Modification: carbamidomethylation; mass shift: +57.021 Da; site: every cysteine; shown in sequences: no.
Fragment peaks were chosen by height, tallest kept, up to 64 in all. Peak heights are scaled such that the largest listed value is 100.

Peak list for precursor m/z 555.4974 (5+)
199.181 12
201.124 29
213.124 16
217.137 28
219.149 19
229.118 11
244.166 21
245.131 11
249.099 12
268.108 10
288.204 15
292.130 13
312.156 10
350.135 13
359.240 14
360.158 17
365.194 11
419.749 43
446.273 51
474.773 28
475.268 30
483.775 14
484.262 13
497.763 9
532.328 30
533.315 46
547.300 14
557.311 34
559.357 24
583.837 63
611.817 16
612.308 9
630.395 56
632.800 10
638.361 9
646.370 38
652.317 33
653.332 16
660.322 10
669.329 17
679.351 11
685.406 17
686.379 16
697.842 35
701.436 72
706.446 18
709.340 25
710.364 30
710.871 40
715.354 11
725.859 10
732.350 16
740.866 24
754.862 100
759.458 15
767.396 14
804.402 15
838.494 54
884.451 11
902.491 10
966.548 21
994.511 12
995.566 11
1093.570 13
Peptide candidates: {"LMDLLDRHVEDGNVTVQHAALSALR": "99%"}
Elemental formula: C118H197N37O38S; Mass error: +5.9 ppm; Backbone bonds with an ion: 18 of 24; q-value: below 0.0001; Order not fixed by the main ion series: L1-M2, L4-H8, L24-R25
Fragment matches: y_2 288.204, y_3 359.240, y_4 446.273, y_5 559.357, y_6 630.395, y_7 701.436, y_8 838.494, y_8++ 419.749, y_9 966.548, y_9++ 483.775, y_10++ 533.315, y_11++ 583.837, b_2 245.131, b_3 360.158, b_8 994.511, b_8++ 497.763, b_9 1093.570, b_9++ 547.300, b_9+++ 365.194, b_10++ 611.817, b_11++ 669.329, b_12++ 697.842, b_13++ 754.862, b_14++ 804.402, b_19+++ 715.354, y_9-H2O++ 474.773, y_9-NH3++ 475.268, y_15-H2O++ 767.396, b_11-H2O++ 660.322, a_2 217.137, internal VT 201.124, internal DL 229.118

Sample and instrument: The study covers Homo sapiens and Mus musculus. The sample: strain: hiPSC-derived induced neurons; material: induced neurons; time: 3 weeks; extract: postsynaptic density fraction. The enzyme used for digestion was trypsin. The spectra come from Q Exactive, and fragmentation was by HCD.